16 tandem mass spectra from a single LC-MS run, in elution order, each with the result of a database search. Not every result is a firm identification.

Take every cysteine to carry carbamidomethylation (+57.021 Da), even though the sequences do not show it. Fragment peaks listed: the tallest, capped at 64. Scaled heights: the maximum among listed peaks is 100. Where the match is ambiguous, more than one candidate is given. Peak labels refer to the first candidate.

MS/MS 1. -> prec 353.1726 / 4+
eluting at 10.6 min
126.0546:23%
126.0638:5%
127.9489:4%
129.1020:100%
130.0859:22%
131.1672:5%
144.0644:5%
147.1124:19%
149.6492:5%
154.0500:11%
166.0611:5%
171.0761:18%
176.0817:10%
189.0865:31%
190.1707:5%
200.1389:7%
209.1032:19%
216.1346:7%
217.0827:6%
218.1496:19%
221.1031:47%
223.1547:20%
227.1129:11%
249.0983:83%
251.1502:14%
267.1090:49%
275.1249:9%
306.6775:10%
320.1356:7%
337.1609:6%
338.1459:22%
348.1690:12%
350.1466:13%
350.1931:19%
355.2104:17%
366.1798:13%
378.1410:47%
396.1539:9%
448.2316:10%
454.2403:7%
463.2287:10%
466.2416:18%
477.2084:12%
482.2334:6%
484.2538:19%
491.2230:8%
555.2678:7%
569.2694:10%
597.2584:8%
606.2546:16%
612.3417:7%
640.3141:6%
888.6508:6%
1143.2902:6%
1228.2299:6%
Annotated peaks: 147.1124 y1, 218.1496 y2, 355.2104 y3, 484.2538 y4, 612.3417 y5, 306.6775 y5²⁺, 350.1931 y6²⁺, 217.0827 b2, 129.1020 y1-H2O, 130.0859 y1-NH3, 200.1389 y2-H2O, 466.2416 y4-H2O, 189.0865 a2, 320.1356 internal EHA-H2O, 338.1459 internal EHA, 366.1798 internal HID, 378.1410 internal EEH-H2O, 396.1539 internal EEH, 482.2334 internal SKEH
Top candidate: SEEHIDSKEHAK [0.99]
Modified residues: none | Bond coverage: 7 of 11

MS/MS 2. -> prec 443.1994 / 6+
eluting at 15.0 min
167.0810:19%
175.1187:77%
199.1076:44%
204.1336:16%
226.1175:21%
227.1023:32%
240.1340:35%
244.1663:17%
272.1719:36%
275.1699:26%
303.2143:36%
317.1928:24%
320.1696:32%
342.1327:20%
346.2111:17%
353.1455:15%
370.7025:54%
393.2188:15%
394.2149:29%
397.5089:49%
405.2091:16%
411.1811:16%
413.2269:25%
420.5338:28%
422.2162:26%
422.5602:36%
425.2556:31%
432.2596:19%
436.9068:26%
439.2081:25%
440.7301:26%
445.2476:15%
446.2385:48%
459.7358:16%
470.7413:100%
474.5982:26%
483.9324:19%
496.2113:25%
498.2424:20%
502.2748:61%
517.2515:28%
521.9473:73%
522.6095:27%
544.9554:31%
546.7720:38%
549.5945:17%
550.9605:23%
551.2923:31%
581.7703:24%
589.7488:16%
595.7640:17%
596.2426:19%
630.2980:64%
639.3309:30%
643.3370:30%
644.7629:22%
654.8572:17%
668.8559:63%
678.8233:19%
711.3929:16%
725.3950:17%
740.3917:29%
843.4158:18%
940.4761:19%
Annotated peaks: 175.1187 y1, 317.1928 y3, 445.2476 y4, 502.2748 y5, 639.3309 y6, 320.1696 y6²⁺, 843.4158 y8, 422.2162 y8²⁺, 940.4761 y9, 470.7413 y9²⁺, 411.1811 b3, 439.2081 internal PGFH
Top candidate: CLHNTEGPHCGYCKPGFHGQAAR [0.90]
Modified residues: only the fixed ones | Bond coverage: 8 of 22

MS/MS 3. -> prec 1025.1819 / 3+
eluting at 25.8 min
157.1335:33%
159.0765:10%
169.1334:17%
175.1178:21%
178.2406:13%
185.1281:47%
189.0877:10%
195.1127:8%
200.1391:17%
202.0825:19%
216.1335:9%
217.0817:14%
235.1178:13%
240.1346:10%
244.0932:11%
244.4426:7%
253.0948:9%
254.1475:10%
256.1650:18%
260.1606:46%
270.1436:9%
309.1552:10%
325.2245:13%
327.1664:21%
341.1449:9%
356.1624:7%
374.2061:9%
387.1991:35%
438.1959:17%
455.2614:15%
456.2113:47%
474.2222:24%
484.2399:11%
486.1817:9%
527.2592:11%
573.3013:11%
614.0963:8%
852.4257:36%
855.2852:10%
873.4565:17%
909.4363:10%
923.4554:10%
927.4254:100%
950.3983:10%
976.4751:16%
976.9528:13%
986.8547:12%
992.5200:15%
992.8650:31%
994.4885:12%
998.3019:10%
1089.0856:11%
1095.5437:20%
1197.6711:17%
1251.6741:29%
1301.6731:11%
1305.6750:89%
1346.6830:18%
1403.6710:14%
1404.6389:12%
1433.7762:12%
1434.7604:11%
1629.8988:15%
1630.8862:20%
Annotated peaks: 175.1178 y1, 387.1991 y3, 950.3983 y8, 1403.6710 y13, 217.0817 b2, 474.2222 b4, 1346.6830 b12, 527.2592 y5-H3PO4, 852.4257 y8-H3PO4, 923.4554 y9-H3PO4, 994.4885 y10-H3PO4, 1305.6750 y13-H3PO4, 1433.7762 y14-H3PO4, 1629.8988 y16-H3PO4, 327.1664 b3-H2O, 456.2113 b4-H2O, 1095.5437 b10-NH3, 1251.6741 b24-H2O²⁺, 189.0877 a2, 992.5200 prec-H3PO4³⁺, 240.1346 internal AAP, 325.2245 internal PVK, 455.2614 internal PTQK
Top candidate: ESKEPTQKPSPHPVKPLTAAPVEAS[Phospho]PDR [0.90]
Modified residues: phosphorylation on S25 | Bond coverage: 7 of 27

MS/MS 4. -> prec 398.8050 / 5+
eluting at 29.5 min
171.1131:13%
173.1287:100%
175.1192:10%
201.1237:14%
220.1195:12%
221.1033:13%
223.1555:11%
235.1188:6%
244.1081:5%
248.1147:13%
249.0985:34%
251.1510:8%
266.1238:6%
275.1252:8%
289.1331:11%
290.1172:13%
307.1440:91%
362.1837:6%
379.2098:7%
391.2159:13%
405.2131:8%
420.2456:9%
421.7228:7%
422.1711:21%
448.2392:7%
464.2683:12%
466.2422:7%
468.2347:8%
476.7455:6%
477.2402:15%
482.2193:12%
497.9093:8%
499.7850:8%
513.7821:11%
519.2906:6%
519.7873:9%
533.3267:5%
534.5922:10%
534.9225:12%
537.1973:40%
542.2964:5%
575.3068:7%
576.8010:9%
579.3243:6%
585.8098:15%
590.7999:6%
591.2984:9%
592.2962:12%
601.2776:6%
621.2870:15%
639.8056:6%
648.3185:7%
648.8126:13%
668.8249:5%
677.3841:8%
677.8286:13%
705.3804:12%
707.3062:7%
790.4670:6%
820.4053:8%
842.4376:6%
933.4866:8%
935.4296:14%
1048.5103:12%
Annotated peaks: 307.1440 y2, 422.1711 y3, 537.1973 y4, 707.3062 y6, 621.2870 y11²⁺, 677.8286 y12²⁺, 497.9093 y13³⁺, 171.1131 b2, 842.4376 b16²⁺, 289.1331 y2-H2O, 290.1172 y2-NH3, 668.8249 y12-H2O²⁺, 379.2098 internal LQH, 448.2392 internal GRPH, 466.2422 internal SLQH
Top candidate: GLSLQHIGRPHSGIDDCK [0.90]
Modified residues: only the fixed ones | Bond coverage: 8 of 17

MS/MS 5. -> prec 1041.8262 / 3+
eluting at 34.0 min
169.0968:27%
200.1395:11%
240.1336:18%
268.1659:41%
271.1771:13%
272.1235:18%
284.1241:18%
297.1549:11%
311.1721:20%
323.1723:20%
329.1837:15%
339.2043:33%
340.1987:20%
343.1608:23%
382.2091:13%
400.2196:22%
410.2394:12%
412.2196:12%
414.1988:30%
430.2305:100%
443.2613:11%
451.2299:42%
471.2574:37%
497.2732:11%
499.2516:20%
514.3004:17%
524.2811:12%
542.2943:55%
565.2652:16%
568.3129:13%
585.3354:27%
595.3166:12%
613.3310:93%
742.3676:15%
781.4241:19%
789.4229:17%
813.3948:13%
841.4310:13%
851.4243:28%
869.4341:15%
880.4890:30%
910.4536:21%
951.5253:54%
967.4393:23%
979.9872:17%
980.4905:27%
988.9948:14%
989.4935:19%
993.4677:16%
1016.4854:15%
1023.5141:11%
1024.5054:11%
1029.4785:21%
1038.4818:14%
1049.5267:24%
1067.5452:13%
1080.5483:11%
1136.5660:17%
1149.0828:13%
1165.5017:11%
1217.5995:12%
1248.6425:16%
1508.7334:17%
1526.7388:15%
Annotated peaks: 430.2305 y4, 200.1395 b2, 329.1837 b3, 400.2196 b4, 471.2574 b5, 542.2943 b6, 613.3310 b7, 781.4241 b9, 880.4890 b10, 951.5253 b11, 979.9872 b21²⁺, 412.2196 y4-H2O, 499.2516 y5-H3PO4, 869.4341 y9-H3PO4, 1067.5452 y11-H3PO4, 311.1721 b3-H2O, 382.2091 b4-H2O, 524.2811 b6-H2O, 595.3166 b7-H2O, 443.2613 a5, 514.3004 a6, 585.3354 a7, 169.0968 internal AP, 240.1336 internal AAP, 268.1659 internal PAV, 272.1235 internal AEA, 284.1241 internal PGE, 297.1549 internal PAQ, 323.1723 internal APGP, 339.2043 internal APAV, 343.1608 internal AEAA, 451.2299 internal PGPAQ, 980.4905 b21²⁺ 13C
Top candidate: KAEAAAAPAVAPGPAQPGHVS[Phospho]PTPATTS[Phospho]PGEK [0.85]
Modified residues: phosphorylation on S21 and phosphorylation on S28 | Bond coverage: 11 of 31

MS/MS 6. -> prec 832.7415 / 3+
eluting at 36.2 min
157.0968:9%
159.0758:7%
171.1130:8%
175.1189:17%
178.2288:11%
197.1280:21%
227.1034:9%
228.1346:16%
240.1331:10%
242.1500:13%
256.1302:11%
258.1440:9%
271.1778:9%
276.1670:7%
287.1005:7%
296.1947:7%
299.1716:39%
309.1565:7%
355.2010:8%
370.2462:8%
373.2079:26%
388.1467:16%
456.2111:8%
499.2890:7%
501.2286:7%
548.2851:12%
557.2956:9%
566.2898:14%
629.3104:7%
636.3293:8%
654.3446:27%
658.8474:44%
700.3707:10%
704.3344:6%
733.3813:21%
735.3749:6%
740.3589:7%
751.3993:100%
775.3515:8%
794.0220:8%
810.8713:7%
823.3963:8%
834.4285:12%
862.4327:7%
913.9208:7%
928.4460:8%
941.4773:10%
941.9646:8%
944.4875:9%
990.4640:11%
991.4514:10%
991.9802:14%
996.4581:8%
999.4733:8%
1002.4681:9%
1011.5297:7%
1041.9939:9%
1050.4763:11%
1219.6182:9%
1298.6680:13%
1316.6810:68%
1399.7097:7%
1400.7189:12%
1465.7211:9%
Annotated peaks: 373.2079 y3, 557.2956 y5, 654.3446 y6, 751.3993 y7, 1219.6182 y11, 1316.6810 y12, 658.8474 y12²⁺, 913.9208 y16²⁺, 999.4733 y18²⁺, 242.1500 b3, 299.1716 b4, 499.2890 b6, 258.1440 y2-H2O, 355.2010 y3-H2O, 636.3293 y6-H2O, 733.3813 y7-H2O, 862.4327 y8-H2O, 1298.6680 y12-H2O, 1399.7097 y13-H3PO4, 700.3707 y13-H3PO4²⁺, 740.3589 y13-H2O²⁺, 990.4640 y18-H2O²⁺, 271.1778 a4, 157.0968 internal VG, 159.0758 internal TG, 171.1130 internal AV, 227.1034 internal EP, 228.1346 internal AVG, 287.1005 internal GND, 309.1565 internal PPN, 388.1467 internal TGND, 566.2898 internal PPNKE, 1400.7189 y13-H3PO4 13C
Top candidate: AAVGVTGNDITT[Phospho]PPNKEPPPSPEK [0.85]
Modified residues: phosphorylation on T12 | Bond coverage: 10 of 23

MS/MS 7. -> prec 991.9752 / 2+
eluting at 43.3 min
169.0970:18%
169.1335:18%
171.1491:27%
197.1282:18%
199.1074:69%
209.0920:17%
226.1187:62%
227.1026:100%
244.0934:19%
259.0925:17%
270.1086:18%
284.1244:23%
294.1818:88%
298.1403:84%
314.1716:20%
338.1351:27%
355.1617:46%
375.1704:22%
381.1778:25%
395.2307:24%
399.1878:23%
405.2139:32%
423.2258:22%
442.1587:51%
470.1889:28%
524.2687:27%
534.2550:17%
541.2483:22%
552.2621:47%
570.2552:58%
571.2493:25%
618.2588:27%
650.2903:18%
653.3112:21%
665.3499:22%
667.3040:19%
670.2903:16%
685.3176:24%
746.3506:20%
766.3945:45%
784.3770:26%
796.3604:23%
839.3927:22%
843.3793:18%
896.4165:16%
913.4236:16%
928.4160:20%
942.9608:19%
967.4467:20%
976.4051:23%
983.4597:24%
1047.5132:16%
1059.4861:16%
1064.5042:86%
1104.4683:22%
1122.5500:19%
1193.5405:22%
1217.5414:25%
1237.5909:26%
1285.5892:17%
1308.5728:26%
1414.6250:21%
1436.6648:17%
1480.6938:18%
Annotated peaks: 294.1818 y2, 423.2258 y3, 552.2621 y4, 665.3499 y5, 766.3945 y6, 1122.5500 y9, 1237.5909 y10, 1480.6938 y12, 375.1704 b3, 618.2588 b5, 746.3506 b6, 976.4051 b8, 1104.4683 b9, 1217.5414 b10, 405.2139 y3-H2O, 534.2550 y4-H2O, 843.3793 b7-H2O, 1414.6250 b12-NH3, 983.4597 prec-NH3²⁺
Top candidate: KMDQDKDDQITLEEFK [0.99]
Modified residues: none | Bond coverage: 12 of 15

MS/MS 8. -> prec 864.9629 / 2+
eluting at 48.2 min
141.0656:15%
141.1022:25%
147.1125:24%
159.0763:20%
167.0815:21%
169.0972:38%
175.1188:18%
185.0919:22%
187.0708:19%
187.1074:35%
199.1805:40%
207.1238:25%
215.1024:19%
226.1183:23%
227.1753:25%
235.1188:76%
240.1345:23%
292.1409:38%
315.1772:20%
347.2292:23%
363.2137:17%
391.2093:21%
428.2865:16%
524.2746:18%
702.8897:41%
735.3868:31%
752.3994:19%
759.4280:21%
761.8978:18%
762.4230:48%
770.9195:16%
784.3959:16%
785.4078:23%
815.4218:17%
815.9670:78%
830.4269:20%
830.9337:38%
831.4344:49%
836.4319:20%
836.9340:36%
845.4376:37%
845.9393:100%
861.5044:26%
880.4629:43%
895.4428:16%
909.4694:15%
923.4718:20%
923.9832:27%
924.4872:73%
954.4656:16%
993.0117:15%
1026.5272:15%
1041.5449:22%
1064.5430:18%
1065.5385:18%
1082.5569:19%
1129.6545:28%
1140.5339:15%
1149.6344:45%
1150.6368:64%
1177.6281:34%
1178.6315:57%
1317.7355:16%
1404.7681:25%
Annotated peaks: 147.1125 y1, 347.2292 y3, 861.5044 y9, 227.1753 b2, 1129.6545 y12-H3PO4, 1317.7355 y14-H3PO4, 1404.7681 y15-H3PO4, 702.8897 y15-H3PO4²⁺, 759.4280 y16-H3PO4²⁺, 199.1805 a2, 815.9670 prec-H3PO4²⁺
Top candidate: ILSSTAS[Phospho]KVSSAGLSLK [0.75] / ILSST[Phospho]ASKVSSAGLSLK [0.10] / ILSS[Phospho]TASKVSSAGLSLK [0.10]

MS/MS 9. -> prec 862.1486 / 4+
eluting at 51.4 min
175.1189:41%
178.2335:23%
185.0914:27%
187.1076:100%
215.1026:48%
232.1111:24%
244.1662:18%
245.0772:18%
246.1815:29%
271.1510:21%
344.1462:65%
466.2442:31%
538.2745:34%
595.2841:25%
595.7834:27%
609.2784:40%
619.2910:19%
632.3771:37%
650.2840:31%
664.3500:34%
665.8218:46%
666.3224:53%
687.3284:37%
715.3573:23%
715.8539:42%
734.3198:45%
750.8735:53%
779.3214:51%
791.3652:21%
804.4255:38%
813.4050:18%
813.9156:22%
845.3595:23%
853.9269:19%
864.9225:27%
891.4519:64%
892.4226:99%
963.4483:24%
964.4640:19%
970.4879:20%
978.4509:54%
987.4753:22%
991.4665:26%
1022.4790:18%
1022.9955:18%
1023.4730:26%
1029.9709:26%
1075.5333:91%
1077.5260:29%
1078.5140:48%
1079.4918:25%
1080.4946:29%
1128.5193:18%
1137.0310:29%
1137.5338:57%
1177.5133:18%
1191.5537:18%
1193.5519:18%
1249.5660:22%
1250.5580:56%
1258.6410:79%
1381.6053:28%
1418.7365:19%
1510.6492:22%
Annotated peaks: 175.1189 y1, 632.3771 y6, 804.4255 y8, 891.4519 y9, 1075.5333 y11, 538.2745 y11²⁺, 595.7834 y12²⁺, 271.1510 b2, 1128.5193 b20²⁺, 1191.5537 y23-NH3²⁺, 664.3500 b6-H3PO4, 1177.5133 b10-NH3, 813.4050 b15-H3PO4²⁺, 1029.9709 b19-H3PO4²⁺, 1137.0310 b21-H3PO4²⁺, 1137.5338 b21-H3PO4²⁺ 13C
Top candidate: NRPVS[Phospho]QPTSFALHHAASCDVDPSSGDSVSLAR [0.85]
Modified residues: phosphorylation on S5 | Bond coverage: 7 of 31

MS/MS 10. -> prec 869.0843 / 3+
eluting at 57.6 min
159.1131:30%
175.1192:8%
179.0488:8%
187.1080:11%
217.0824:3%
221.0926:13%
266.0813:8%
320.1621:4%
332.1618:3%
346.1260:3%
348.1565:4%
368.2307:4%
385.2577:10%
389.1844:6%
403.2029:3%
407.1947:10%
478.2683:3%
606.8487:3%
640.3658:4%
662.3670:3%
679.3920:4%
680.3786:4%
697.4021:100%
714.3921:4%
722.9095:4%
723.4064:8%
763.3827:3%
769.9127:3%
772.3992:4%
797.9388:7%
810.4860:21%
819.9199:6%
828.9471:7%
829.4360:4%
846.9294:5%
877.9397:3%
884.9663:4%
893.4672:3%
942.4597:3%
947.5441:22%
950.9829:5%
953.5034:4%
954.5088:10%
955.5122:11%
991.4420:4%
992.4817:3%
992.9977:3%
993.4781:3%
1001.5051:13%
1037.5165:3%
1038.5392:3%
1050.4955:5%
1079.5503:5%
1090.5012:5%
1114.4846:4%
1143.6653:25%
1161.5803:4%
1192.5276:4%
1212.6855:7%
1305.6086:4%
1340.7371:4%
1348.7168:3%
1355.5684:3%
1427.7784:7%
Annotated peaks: 175.1192 y1, 385.2577 y3, 697.4021 y6, 810.4860 y7, 947.5441 y8, 1143.6653 y10, 763.3827 y13²⁺, 877.9397 y15²⁺, 942.4597 y16²⁺, 1050.4955 y18²⁺, 187.1080 b2, 407.1947 b4, 368.2307 y3-NH3, 679.3920 y6-H2O, 680.3786 y6-NH3, 1212.6855 y11-H3PO4, 606.8487 y11-H3PO4²⁺, 1340.7371 y12-H3PO4, 1427.7784 y13-H3PO4, 714.3921 y13-H3PO4²⁺, 828.9471 y15-H3PO4²⁺, 893.4672 y16-H3PO4²⁺, 950.9829 y17-H3PO4²⁺, 1001.5051 y18-H3PO4²⁺, 1079.5503 y20-H3PO4²⁺, 332.1618 b3-H2O, 389.1844 b4-H2O, 159.1131 a2, 217.0824 internal TD, 221.0926 internal YG, 320.1621 internal VYG, 346.1260 internal TDE
Top candidate: SVYGVTDETQSQS[Phospho]PVHIPSQPIR [0.99]
Modified residues: phosphorylation on S13 | Bond coverage: 12 of 22

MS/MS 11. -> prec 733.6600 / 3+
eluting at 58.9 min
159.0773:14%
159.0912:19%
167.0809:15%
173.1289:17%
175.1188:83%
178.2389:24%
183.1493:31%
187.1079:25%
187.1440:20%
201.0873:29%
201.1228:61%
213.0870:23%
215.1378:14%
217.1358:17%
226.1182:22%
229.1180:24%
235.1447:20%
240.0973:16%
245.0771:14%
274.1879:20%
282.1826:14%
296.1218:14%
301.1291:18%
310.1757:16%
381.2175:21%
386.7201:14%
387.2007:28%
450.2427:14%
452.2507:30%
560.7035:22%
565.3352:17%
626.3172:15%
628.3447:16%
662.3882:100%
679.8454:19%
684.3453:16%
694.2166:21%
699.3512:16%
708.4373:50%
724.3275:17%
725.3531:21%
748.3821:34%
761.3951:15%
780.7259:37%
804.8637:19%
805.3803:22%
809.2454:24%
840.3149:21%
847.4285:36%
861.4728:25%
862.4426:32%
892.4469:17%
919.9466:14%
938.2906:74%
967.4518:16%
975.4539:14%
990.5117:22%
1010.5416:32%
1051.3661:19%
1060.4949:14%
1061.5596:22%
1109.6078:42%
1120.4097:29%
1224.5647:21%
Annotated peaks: 310.1757 y2, 381.2175 y3, 452.2507 y4, 565.3352 y5, 662.3882 y6, 861.4728 y8, 990.5117 y9, 1061.5596 y10, 301.1291 b2, 694.2166 b5, 809.2454 b6, 938.2906 b7, 1051.3661 b8, 840.3149 b7-H3PO4, 1120.4097 b9-H2O, 560.7035 b9-H2O²⁺, 282.1826 internal PIA
Top candidate: HYS[Phospho]PEDELSAEAQPIAAYK [0.90] / HY[Phospho]SPEDELSAEAQPIAAYK [0.05]
Modified residues: phosphorylation on S3 | Bond coverage: 13 of 18

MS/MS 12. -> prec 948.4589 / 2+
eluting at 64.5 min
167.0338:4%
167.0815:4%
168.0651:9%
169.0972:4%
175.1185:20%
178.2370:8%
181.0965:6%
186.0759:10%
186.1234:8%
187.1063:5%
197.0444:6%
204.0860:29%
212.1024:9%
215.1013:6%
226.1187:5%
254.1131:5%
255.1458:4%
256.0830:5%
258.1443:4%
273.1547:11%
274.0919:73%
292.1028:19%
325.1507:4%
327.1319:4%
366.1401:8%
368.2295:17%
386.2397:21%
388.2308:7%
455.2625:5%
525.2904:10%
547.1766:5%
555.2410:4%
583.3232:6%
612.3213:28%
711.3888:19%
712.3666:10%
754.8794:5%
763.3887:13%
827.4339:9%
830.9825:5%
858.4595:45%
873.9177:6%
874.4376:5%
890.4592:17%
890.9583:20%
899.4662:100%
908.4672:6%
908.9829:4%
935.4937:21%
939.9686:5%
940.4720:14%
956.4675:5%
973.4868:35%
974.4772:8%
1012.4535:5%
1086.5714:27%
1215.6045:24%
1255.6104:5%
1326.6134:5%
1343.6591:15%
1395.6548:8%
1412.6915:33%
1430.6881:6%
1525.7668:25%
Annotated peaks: 175.1185 y1, 388.2308 y3, 525.2904 y4, 612.3213 y5, 711.3888 y6, 858.4595 y7, 973.4868 y8, 1086.5714 y9, 1215.6045 y10, 1343.6591 y11, 273.1547 b3, 386.2397 b4, 956.4675 y8-NH3, 1412.6915 y12-H3PO4, 1525.7668 y13-H3PO4, 763.3887 y13-H3PO4²⁺, 827.4339 y14-H3PO4²⁺, 255.1458 b3-H2O, 368.2295 b4-H2O, 455.2625 b5-H3PO4, 583.3232 b6-H3PO4, 712.3666 b7-H3PO4, 940.4720 b9-H3PO4, 899.4662 prec-H3PO4²⁺, 169.0972 internal VS-H2O, 186.1234 internal GK, 187.1063 internal VS
Top candidate: SGKLS[Phospho]QELDFVSHNVR [0.99]
Modified residues: phosphorylation on S5 | Bond coverage: 12 of 15

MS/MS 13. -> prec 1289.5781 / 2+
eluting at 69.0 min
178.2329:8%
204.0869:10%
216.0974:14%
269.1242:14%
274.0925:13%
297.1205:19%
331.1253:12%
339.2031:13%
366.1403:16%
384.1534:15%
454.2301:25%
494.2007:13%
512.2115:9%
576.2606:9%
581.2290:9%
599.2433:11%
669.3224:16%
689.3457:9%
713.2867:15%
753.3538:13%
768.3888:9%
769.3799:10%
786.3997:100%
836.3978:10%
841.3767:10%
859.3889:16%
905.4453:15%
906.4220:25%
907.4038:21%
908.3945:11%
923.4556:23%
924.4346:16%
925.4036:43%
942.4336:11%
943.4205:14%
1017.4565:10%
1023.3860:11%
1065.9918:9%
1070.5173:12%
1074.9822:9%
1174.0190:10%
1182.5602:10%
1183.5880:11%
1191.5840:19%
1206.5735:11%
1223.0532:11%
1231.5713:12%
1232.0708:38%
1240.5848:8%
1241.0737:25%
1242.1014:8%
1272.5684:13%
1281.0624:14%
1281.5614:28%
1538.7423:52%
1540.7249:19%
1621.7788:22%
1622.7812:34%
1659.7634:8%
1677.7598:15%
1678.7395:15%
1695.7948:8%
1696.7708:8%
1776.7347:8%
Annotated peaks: 576.2606 y6, 689.3457 y7, 786.3997 y8, 923.4556 y9, 1070.5173 y10, 1538.7423 y14, 924.4346 y16²⁺, 859.3889 b9, 1065.9918 b20²⁺, 768.3888 y8-H2O, 769.3799 y8-NH3, 905.4453 y9-H2O, 906.4220 y9-NH3, 1621.7788 y15-H3PO4, 297.1205 b4-NH3, 384.1534 b5-NH3, 512.2115 b6-NH3, 599.2433 b7-NH3, 713.2867 b8-H2O, 841.3767 b9-H2O, 942.4336 b10-H3PO4, 1023.3860 b10-NH3, 1240.5848 prec-H3PO4²⁺, 1281.0624 prec-NH3²⁺, 216.0974 internal SQ, 331.1253 internal QSD, 339.2031 internal PLGA, 454.2301 internal PLGAD, 753.3538 internal PEELFH, 1281.5614 prec-NH3²⁺ 13C, 1622.7812 y15-H3PO4 13C
Top candidate: QGGASQSDKT[Phospho]PEELFHPLGADSQV [0.90]
Modified residues: phosphorylation on T10 | Bond coverage: 9 of 23

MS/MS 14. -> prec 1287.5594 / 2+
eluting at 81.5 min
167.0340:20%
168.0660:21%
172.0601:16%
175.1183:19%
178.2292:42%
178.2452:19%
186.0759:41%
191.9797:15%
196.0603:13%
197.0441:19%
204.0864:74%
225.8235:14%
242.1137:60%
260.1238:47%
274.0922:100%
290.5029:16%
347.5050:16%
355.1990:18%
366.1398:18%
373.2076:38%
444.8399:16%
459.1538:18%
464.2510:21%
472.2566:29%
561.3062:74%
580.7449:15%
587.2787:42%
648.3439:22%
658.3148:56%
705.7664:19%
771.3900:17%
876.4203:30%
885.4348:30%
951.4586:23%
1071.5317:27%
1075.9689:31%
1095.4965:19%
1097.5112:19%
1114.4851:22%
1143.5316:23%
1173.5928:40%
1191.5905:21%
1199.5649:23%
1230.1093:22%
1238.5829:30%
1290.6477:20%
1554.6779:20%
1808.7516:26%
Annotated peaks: 472.2566 y4, 587.2787 y5, 658.3148 y6, 771.3900 y7, 885.4348 y8, 1071.5317 y9, 1199.5649 y10, 260.1238 b3, 373.2076 b4, 1554.6779 y13-H2O, 242.1137 b3-H2O, 355.1990 b4-H2O, 1238.5829 prec-H3PO4²⁺
Top candidate: TSALLFSS[Phospho]DEEDQWNIADSHTK [0.45] / TSALLFS[Phospho]SDEEDQWNIADSHTK [0.45]

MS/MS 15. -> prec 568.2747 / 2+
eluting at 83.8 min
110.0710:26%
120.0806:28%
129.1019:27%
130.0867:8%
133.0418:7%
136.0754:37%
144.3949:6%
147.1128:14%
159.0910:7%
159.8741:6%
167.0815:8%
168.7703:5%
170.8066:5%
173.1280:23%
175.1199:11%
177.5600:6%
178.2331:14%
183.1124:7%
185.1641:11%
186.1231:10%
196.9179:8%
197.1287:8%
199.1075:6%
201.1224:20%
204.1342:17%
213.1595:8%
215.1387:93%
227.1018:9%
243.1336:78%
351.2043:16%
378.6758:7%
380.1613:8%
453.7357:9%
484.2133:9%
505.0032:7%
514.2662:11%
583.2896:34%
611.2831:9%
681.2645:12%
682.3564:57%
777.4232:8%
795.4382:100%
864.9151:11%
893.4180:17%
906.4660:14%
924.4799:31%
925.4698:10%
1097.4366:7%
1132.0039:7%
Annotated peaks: 147.1128 y1, 204.1342 y2, 351.2043 y3, 514.2662 y4, 681.2645 y5, 893.4180 y7, 243.1336 b2, 129.1019 y1-H2O, 130.0867 y1-NH3, 186.1231 y2-H2O, 583.2896 y5-H3PO4, 682.3564 y6-H3PO4, 795.4382 y7-H3PO4, 924.4799 y8-H3PO4, 215.1387 a2, 185.1641 internal LV-CO, 213.1595 internal LV, 380.1613 internal LVS[Phospho], 120.0806 imm(F), 136.0754 imm(Y)
Top candidate: LELVS[Phospho]YFGK [0.99]
Modified residues: phosphorylation on S5 | Bond coverage: 6 of 8

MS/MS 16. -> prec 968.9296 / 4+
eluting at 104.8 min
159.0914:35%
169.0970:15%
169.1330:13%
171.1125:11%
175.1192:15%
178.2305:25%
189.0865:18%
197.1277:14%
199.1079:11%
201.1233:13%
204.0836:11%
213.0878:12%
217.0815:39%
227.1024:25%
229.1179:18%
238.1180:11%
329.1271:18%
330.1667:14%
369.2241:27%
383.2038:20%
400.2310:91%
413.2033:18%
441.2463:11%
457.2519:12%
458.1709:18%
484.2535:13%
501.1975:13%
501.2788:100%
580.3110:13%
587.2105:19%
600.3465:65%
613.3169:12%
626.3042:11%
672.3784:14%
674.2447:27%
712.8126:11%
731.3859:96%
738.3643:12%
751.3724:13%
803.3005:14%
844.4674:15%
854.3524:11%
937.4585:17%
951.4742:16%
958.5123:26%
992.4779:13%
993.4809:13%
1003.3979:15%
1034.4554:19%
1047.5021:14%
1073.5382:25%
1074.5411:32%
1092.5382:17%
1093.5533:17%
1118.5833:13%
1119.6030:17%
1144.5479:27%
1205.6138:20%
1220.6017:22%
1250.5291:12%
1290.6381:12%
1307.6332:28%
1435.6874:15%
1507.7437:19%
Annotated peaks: 175.1192 y1, 400.2310 y4, 501.2788 y5, 600.3465 y6, 731.3859 y7, 844.4674 y8, 958.5123 y9, 1073.5382 y10, 1220.6017 y11, 1307.6332 y12, 1435.6874 y13, 217.0815 b2, 330.1667 b3, 1003.3979 b9, 383.2038 y4-NH3, 484.2535 y5-NH3, 1290.6381 y12-NH3, 189.0865 a2, 169.0970 internal PA, 171.1125 internal PT-CO, 199.1079 internal PT, 201.1233 internal VT, 229.1179 internal DI, 329.1271 internal PAC, 458.1709 internal PACE, 587.2105 internal PACEE, 674.2447 internal PACEES, 159.0914 imm(W), 1074.5411 y10 13C
Top candidate: TDIPACEESPT[Phospho]PTLEEVCAWAQSFDNLMVTPAGR [0.60] / TDIPACEES[Phospho]PTPTLEEVCAWAQSFDNLMVTPAGR [0.15] / TDIPACEESPTPT[Phospho]LEEVCAWAQSFDNLMVTPAGR [0.15]

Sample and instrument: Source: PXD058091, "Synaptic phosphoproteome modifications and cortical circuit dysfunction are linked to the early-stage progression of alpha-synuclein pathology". organism=Mus musculus. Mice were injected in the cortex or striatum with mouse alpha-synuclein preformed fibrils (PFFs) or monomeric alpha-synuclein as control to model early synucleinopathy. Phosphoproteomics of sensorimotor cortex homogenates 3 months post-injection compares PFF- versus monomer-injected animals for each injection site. The enzyme used for digestion was trypsin. How were the spectra acquired? On Orbitrap Fusion Lumos, using HCD.